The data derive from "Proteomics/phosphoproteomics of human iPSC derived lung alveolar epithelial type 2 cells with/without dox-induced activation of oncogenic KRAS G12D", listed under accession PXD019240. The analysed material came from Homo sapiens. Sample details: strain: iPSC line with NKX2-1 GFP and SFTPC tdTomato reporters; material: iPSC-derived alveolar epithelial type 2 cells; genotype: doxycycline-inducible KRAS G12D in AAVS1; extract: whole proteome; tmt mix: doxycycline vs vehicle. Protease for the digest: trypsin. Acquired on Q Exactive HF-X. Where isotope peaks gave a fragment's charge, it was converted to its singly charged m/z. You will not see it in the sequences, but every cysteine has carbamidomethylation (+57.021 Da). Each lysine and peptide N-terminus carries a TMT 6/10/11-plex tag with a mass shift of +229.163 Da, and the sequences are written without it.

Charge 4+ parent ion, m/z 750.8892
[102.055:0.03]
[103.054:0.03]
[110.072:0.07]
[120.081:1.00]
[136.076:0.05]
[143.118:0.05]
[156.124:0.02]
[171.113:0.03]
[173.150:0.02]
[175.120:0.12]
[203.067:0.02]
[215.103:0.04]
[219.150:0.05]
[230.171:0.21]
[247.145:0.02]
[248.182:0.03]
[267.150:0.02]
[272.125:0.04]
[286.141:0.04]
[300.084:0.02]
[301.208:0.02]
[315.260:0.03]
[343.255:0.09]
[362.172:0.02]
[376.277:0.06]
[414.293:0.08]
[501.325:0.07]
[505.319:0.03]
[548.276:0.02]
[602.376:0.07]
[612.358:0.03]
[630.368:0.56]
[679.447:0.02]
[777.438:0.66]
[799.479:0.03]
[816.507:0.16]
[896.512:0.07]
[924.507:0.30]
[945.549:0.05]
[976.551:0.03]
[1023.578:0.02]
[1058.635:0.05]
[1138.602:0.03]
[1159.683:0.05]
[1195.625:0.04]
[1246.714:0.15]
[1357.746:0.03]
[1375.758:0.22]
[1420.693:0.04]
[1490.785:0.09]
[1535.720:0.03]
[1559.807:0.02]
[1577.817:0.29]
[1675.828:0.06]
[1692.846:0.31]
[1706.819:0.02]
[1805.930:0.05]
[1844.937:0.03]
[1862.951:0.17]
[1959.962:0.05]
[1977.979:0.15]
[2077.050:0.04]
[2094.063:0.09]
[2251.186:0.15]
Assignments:
m/z 175.120: y1 +R
m/z 679.447: y3 +FK
m/z 816.507: y4 +H
m/z 945.549: y5 +E
m/z 1058.635: y6 +L
m/z 1159.683: y7 +T
m/z 1246.714: y8 +S
m/z 1375.758: y9 +E
m/z 1490.785: y10 +D
m/z 1577.817: y11 +S
m/z 1692.846: y12 +D
m/z 1805.930: y13 +L
m/z 1862.951: y14 +G
m/z 1977.979: y15 +D
m/z 2077.050: y16 +V
m/z 343.255: b1 +L
m/z 414.293: b2 +A
m/z 501.325: b3 +S
m/z 630.368: b4 +E
m/z 777.438: b5 +F
m/z 924.507: b6 +F
m/z 1023.578: b7 +V
m/z 1138.602: b8 +D
m/z 1195.625: b9 +G
m/z 799.479: y4-NH3
m/z 1357.746: y9-H2O
m/z 1559.807: y11-H2O
m/z 1675.828: y12-NH3
m/z 1844.937: y14-H2O
m/z 1959.962: y15-H2O
m/z 612.358: b4-H2O
m/z 315.260: a1
m/z 602.376: a4
m/z 896.512: a6
m/z 143.118: int(GL-CO)
m/z 171.113: int(GL)
m/z 203.067: int(DS)
m/z 215.103: int(VD)
m/z 219.150: int(FV-CO)
m/z 247.145: int(FV)
m/z 272.125: int(VDG)
m/z 286.141: int(DGL)
m/z 362.172: int(FVD)
m/z 102.055: imm. E
m/z 110.072: imm. H
m/z 120.081: imm. F
m/z 230.171: cleaved tag
Proposed sequence: LASEFFVDGLDSDESTLEHFKR (99%)
Mods: only the fixed ones
Elemental formula: C129[13C]8H208N30[15N]2O43
Theoretical neutral mass: 2999.5282 Da
Precursor error: -0.2 ppm
Share of listed intensity explained: 90%
Bonds covered: 20 of 21
Taxon: Homo sapiens
Precursor neutral mass: 2999.528 Da